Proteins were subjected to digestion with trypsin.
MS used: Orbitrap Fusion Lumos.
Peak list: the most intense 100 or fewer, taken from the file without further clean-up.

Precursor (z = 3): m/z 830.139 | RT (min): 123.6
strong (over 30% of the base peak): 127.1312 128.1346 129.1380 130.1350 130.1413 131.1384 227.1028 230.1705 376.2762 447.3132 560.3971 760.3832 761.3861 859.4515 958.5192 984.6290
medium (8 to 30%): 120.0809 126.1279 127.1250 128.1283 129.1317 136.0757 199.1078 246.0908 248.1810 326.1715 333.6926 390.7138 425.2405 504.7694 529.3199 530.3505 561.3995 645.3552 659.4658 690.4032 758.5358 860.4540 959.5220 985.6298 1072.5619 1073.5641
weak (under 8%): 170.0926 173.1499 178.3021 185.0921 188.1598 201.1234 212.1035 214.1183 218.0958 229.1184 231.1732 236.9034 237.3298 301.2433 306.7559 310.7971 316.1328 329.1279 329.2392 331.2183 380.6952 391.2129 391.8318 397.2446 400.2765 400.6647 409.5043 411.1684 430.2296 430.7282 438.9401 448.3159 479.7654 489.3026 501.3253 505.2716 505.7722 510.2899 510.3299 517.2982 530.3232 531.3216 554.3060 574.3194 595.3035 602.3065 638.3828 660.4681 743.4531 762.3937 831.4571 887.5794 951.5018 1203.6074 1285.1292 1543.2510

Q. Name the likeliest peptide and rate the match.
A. (+229.16)-TWGADVVNMTTVPEVVLAK(+229.16) - almost certain, 99%

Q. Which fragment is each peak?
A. 126.1279 [tag reporter] | 127.1250 [tag reporter] | 127.1312 [tag reporter] | 128.1283 [tag reporter] | 128.1346 [tag reporter] | 129.1317 [tag reporter] | 129.1380 [tag reporter] | 130.1350 [tag reporter] | 130.1413 [tag reporter] | 131.1384 [tag reporter] | 199.1078 [internal PE-CO] | 201.1234 [internal TV] | 214.1183 [internal VN] | 218.0958 [internal NM-CO] | 227.1028 [internal PE] | 229.1184 [internal EV] | 230.1705 [cleaved tag] | 231.1732 [cleaved tag M+1] | 246.0908 [internal NM] | 326.1715 [internal VPE] | 331.2183 [b1] | 376.2762 [y1] | 425.2405 [internal VPEV] | 447.3132 [y2] | 448.3159 [y2 M+1] | 489.3026 [a2] | 517.2982 [b2] | 560.3971 [y3] | 561.3995 [y3 M+1] | 574.3194 [b3] | 645.3552 [b4] | 659.4658 [y4] | 660.4681 [y4 M+1] | 758.5358 [y5] | 760.3832 [b5] | 761.3861 [b5 M+1] | 762.3937 [b5 M+2] | 831.4571 [a6] | 859.4515 [b6] | 860.4540 [b6 M+1] | 887.5794 [y6] | 958.5192 [b7] | 959.5220 [b7 M+1] | 984.6290 [y7] | 985.6298 [y7 M+1] | 1072.5619 [b8] | 1073.5641 [b8 M+1] | 1203.6074 [b9]

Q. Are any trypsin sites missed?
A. Missed cleavages: none.

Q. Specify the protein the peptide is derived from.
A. S-methyl-5'-thioadenosine phosphorylase (Mtap, Q9CQ65), residues 188 to 206.